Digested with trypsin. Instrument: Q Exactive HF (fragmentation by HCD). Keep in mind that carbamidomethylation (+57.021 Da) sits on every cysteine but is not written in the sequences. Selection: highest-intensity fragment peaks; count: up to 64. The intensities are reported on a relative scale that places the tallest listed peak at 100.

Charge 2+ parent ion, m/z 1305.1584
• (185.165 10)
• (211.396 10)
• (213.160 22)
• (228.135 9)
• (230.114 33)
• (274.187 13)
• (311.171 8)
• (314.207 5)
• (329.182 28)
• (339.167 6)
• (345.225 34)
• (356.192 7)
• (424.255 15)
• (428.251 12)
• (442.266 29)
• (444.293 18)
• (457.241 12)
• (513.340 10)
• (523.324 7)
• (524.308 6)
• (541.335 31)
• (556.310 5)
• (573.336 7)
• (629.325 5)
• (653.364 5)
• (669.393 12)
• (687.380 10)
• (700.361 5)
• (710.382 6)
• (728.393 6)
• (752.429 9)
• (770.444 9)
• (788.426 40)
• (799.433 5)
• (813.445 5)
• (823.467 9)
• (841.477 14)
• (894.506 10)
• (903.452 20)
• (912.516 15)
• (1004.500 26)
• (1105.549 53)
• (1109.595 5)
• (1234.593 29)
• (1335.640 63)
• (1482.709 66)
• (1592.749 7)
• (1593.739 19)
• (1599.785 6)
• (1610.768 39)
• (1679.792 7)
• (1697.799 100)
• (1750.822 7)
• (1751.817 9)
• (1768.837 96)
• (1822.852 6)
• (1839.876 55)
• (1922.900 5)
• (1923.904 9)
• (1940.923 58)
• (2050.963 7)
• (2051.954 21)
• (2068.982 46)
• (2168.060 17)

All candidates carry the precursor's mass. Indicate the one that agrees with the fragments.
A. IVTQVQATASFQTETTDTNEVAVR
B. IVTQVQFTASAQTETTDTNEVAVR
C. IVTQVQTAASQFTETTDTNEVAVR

C, IVTQVQTAASQFTETTDTNEVAVR. Number of matched b and y ions: 25 for A, 20 for B and 27 for C.

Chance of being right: 99%
What each peak is: 1697.799 y15 | 1768.837 y16 | 1482.709 y13 | 1335.640 y12 | 1940.923 y18 | 1839.876 y17 | 1105.549 y10 | 2068.982 y19 | 788.426 y7 | 1610.768 y14 | 345.225 y3 | 230.114 internal TQ | 541.335 b5 | 442.266 b4 | 1234.593 y11 | 329.182 internal VTQ | 1004.500 y9 | 213.160 b2 | 2051.954 y19-NH3 | 903.452 y8 | 1593.739 y14-NH3 | 444.293 y4 | 2168.060 y20 | 912.516 b9 | 424.255 b4-H2O | 841.477 b8 | 274.187 y2 | 669.393 b6 | 428.251 internal VTQV | 457.241 internal TQVQ | 687.380 y6 | 185.165 a2 | 513.340 a5 | 894.506 b9-H2O | 770.444 b7 | 1751.817 y16-NH3 | 228.135 internal QV | 1923.904 y18-NH3 | 823.467 b8-H2O | 752.429 b7-H2O | 311.171 internal VTQ-H2O | 1679.792 y15-H2O | 573.336 y5 | 356.192 internal QVQ | 523.324 b5-H2O | 1750.822 y16-H2O | 2050.963 y19-H2O | 1592.749 y14-H2O | 1822.852 y17-NH3 | 524.308 b5-NH3 | 556.310 y5-NH3 | 1109.595 b11-H2O | 314.207 b3